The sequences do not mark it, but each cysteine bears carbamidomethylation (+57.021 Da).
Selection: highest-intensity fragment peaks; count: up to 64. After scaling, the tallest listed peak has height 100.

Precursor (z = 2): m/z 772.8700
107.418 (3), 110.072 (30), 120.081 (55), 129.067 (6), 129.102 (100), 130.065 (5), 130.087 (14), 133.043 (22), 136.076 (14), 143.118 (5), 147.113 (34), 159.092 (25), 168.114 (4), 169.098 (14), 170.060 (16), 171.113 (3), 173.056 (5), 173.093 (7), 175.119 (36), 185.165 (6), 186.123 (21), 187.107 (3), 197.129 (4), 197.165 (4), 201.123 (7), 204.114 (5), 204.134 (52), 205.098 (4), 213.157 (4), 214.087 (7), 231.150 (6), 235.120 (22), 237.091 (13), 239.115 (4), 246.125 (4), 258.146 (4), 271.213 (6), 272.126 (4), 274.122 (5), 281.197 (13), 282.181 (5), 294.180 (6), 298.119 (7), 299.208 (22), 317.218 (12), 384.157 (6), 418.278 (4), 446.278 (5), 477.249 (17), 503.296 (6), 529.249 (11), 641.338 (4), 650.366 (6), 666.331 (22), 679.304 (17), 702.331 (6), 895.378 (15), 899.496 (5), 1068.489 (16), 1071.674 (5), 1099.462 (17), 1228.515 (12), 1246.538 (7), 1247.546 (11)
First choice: KGIFGFTDSDCIGK (probable, 90%)
Calculated monoisotopic mass: 1543.7341 Da
Cleavages seen: 10 of 13
Protein match: Tryptophan--tRNA ligase, cytoplasmic (WARS1, P23381)
Location: 264-277
Protein's organism: Homo sapiens
Stretches of unproven order: K1-G2, T7-D8, S9-D10
Fragment annotation: imm F = 120.08, y1-H2O+ = 129.10, y1-NH3+ = 130.09, imm C(cam) = 133.04, internal GI-CO = 143.12, y1+ = 147.11, b2-H2O+ = 168.11, b2-NH3+ = 169.10, internal GI = 171.11, b2+ = 186.12, y2-NH3+ = 187.11, y2+ = 204.13, internal FG = 205.10, internal CI-CO = 246.13, a3+ = 271.21, internal CI = 274.12, b3-H2O+ = 281.20, b3-NH3+ = 282.18, b3+ = 299.21, y3+ = 317.22, a4+ = 418.28, b4+ = 446.28, y4+ = 477.25, b5+ = 503.30, b6+ = 650.37, y6+ = 679.30, y8+ = 895.38, b10+ = 1068.49, y10+ = 1099.46, b11+ = 1228.52, y11+ = 1246.54

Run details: Sample origin: Homo sapiens. Sample conditions: material: lung tissue; clinical group: lung squamous cell carcinoma tumor; method: label-free LC-MS/MS, Q Exactive, basic reversed-phase fractionation; fraction: bRPLC fraction 11. Precursor fragmentation: HCD.